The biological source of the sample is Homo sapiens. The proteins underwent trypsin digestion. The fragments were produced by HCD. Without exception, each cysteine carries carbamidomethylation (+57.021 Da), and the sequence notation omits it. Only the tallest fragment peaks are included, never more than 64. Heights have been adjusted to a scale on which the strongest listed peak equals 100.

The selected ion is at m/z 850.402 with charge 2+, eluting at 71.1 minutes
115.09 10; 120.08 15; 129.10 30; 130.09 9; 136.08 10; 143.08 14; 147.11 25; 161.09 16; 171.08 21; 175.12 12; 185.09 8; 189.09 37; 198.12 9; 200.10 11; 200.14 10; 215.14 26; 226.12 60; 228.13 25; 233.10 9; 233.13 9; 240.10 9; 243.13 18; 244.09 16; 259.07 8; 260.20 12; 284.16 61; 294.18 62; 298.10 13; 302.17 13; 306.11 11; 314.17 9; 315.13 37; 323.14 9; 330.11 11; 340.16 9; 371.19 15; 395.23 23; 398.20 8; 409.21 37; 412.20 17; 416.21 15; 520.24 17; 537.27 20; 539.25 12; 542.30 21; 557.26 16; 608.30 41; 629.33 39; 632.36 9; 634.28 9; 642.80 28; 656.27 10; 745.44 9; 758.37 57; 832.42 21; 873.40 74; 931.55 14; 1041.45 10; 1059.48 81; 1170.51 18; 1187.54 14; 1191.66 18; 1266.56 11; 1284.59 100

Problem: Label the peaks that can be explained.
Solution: imm F 120.08, y1-H2O 129.10, y1-NH3 130.09, y1 147.11, a2 161.09, b2-H2O 171.08, b2 189.09, internal PQ-CO 198.12, internal LN-CO 200.14, internal TL 215.14, internal PQ 226.12, internal LN 228.13, b3-H2O 284.16, y2 294.18, b3 302.17, internal NPQ 340.16, y3 395.23, b4-H2O 398.20, internal PQW 412.20, b4 416.21, y4 542.30, y5 629.33, y10-NH3^2+ 634.28, y10^2+ 642.80, internal PQWN[+0.9840]E 656.27, y6 758.37, y7 873.40, y8 1059.48, y9-NH3 1170.51, y9 1187.54, y10 1284.59

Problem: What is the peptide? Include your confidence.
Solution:
1. STLNPQWN[+0.9840]ESFTFK (confidence 0.99)

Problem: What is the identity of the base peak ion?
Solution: m/z 1284.59 represents y10, namely the last 10 residues (PQWNESFTFK), charge 1+.

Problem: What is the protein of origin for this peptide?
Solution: Protein kinase C alpha type (PRKCA, P17252), residues 217 to 230.

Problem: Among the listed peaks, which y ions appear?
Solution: y1, y2, y3, y4, y5, y6, y7, y8, y9 and y10.

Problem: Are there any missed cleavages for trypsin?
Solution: No missed cleavages.